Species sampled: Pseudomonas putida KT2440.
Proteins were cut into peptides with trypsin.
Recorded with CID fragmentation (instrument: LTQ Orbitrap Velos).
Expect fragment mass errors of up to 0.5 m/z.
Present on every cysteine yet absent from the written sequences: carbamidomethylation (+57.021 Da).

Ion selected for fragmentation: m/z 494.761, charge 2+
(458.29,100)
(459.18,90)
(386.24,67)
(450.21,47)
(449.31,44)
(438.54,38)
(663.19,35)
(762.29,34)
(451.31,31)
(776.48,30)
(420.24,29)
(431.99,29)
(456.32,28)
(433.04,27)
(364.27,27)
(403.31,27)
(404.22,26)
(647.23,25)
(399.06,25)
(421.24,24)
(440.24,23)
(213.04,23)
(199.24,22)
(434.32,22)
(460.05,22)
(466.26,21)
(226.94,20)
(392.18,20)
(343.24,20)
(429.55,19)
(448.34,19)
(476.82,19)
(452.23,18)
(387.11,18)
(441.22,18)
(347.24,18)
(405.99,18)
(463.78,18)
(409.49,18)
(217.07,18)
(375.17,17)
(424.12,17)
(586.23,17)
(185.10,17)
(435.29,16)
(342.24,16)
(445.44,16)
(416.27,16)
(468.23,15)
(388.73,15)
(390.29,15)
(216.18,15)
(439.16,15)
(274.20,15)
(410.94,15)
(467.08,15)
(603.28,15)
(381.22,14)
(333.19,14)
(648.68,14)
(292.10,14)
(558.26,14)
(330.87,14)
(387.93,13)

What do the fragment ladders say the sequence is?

Converting the precursor at m/z 494.761 (2+) to neutral mass gives 987.507 Da.

For the y series, read from the C-terminus and start from water plus a proton (19.018):
y ion 386.24: +367.22 = residues not identified by this step
y ion 647.23: +260.99 = possibly C(+57.02) + T, or F + N, or M(+15.99) + N (order not shown)
y ion 762.29: +115.06 = D
Whole peptide (MH+) minus the last y ion: 226.22 = possibly E + P, or L/I + L/I (order not shown)

b fragments, read from the N-terminus, starting with one proton (1.007):
b ion 342.24: +341.23 = residues not identified by this step
b ion 456.32: +114.08 = N
b ion 603.28: +146.96 = F
MH+ less water exceeds the last b ion by 367.22, corresponding to residues not identified by this step

Partial sequence: [226.22 Da]DNF[367.22 Da].

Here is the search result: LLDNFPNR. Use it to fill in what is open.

- LL: calculated 226.168, observed 226.22
- PNR: calculated 367.197, observed 367.22
Its calculated mass is 987.514 Da, and the precursor gives 987.507.

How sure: probable
What each peak is:
- 199.24: a2
- 342.24: b3
- 386.24: y3
- 387.11: y3 isotope
- 438.54: y7 2+
- 439.16: b4-NH3
- 456.32: b4
- 586.23: b5-NH3
- 603.28: b5
- 647.23: y5
- 762.29: y6